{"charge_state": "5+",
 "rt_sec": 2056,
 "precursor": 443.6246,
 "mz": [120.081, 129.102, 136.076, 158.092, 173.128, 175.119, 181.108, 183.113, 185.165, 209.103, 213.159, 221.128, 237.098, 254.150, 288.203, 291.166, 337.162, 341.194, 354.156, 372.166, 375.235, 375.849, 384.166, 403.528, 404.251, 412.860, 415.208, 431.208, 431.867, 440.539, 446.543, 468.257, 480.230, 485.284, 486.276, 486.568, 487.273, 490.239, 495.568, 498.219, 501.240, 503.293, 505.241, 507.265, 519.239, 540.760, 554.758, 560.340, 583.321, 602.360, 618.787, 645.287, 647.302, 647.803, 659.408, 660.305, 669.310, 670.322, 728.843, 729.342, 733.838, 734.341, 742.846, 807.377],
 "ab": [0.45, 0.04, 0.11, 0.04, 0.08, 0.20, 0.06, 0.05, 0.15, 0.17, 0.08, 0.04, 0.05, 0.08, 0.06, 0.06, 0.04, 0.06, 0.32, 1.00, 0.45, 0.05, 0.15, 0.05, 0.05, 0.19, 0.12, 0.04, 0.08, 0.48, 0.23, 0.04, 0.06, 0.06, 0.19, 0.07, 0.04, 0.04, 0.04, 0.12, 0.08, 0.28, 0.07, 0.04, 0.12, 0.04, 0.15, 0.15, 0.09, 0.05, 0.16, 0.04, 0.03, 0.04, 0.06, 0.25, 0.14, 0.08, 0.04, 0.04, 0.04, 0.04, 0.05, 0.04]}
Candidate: HFREWGSHAQTFQVQSIR
Match confidence: 0.99
Precursor mass error: -0.6 ppm
Cleavages seen: 10 of 17
Order not shown by the fragments: H1-H8
Matched peaks:
ion	m/z
imm. F	120.08
y3	375.24
y4	503.29
b11-H2O^2+	660.31
b11^3+	446.54
y1	175.12
b10^3+	412.86
internal HA	209.10
b10^2+	618.79
b9^2+	554.76
b11^2+	669.31
b8^2+	519.24
internal QTFQ	505.24
y4-H2O	485.28
internal HA-CO	181.11
y2	288.20
b12^2+	742.85
y5	602.36
b12^3+	495.57
y1-NH3	158.09
internal HAQ	337.16
b12-H2O^2+ isotope	734.34
b12-H2O^2+	733.84

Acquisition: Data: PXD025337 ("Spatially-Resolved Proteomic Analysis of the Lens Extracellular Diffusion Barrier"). Organism of origin: Bos taurus. Recorded for this sample: material: lens cortex (laser capture microdissected). Protein cleavage by trypsin. Setup: Q Exactive Plus, HCD.